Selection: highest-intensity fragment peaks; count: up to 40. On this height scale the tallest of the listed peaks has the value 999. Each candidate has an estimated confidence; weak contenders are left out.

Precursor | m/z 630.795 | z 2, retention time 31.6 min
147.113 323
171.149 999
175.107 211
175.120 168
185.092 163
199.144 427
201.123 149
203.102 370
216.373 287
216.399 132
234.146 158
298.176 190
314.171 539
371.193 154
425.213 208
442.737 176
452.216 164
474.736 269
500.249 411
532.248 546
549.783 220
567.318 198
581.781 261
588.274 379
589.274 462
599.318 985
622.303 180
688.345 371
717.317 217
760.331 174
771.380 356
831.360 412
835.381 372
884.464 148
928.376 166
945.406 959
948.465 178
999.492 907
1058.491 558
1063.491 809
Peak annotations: [(175.107, "a(2)"), (175.120, "y(1)"), (185.092, "b(2)-H2O"), (203.102, "b(2)"), (298.176, "b(3)-H2O"), (425.213, "y(3)"), (588.274, "y(4)"), (717.317, "y(5)"), (831.360, "y(6)"), (928.376, "y(7)-NH3"), (945.406, "y(7)"), (1058.491, "y(8)")]
Peptide matches: {"TTINNEYSYR": "99%"}
Mods: none | Chemical formula: C54H81N15O20 | Calculated monoisotopic mass: 1259.5782 Da | Explained intensity: 28% | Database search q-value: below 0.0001 | Protein match: Tyrosine-protein kinase receptor (IGF1R, A0A3Q1NB49) | Residues: 209-218 | Organism: Bos taurus | Order taken from the database: S8-Y9
Probably co-isolated: VVDLM[Oxidation]VHM[Oxidation]ASK (2+, m/z 631.32): y(1) 147.113, b(2) 199.144, y(2) 234.146, b(3) 314.171, y(4) 452.216, y(5) 589.274, y(6) 688.345, y(7) 835.381, y(8) 948.465, y(9) 1063.491

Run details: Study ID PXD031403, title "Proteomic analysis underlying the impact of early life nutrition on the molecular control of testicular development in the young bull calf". In terms of species, the sample is from Bos taurus. Conditions of this sample: material: testes parenchyma. Digestion enzyme: trypsin. Setup: Q Exactive, HCD.